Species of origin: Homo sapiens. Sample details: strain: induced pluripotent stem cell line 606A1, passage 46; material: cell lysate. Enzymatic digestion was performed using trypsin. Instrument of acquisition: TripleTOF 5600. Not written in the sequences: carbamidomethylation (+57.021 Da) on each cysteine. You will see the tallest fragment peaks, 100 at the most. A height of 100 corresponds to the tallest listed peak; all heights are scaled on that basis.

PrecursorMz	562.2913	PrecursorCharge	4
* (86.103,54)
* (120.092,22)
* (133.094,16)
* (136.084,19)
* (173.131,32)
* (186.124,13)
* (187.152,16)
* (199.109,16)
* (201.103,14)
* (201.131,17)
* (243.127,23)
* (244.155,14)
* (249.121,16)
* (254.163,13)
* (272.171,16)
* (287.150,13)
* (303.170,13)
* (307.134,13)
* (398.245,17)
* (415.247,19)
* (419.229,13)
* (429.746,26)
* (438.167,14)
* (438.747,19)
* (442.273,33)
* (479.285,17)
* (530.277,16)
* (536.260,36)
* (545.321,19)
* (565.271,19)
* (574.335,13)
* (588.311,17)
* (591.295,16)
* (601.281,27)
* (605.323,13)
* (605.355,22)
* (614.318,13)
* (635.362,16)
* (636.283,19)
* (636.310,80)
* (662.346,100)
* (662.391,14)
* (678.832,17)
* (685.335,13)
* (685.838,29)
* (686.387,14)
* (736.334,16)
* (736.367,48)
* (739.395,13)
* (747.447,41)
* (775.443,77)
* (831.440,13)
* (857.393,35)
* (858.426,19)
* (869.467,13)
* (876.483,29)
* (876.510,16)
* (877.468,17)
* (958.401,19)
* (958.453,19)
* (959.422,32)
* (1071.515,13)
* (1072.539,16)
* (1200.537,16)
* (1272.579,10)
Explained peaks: {"y5": 685.34, "y7": 857.39, "y8": 958.45, "y9": 1071.52, "y9 2+": 536.26, "y10": 1200.54, "y11 2+": 636.31, "y12 2+": 685.84, "y13 2+": 736.37, "b4": 442.27, "b5": 605.32, "b5 2+": 303.17, "b6": 662.35, "b7": 775.44, "b8": 876.48, "b8 2+": 438.75, "b5-NH3": 588.31, "b8-H2O 2+": 429.75, "b9-H2O 2+": 479.29, "b13-H2O 2+": 686.39, "a7": 747.45, "internal GDHQ": 438.17}
Top hit: RLATYGITVAELTGDHQLCK
Estimated probability: 90%
Elemental formula: C97H160N28O31S | Theoretical neutral mass: 2245.1525 Da | Explained intensity: 48% | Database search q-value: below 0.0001 | From protein: U5 small nuclear ribonucleoprotein 200 kDa helicase (SNRNP200, O75643) | Location: 558-577 | Species: Homo sapiens | Order taken from the database: R1-T4, G14-D15, H16-K20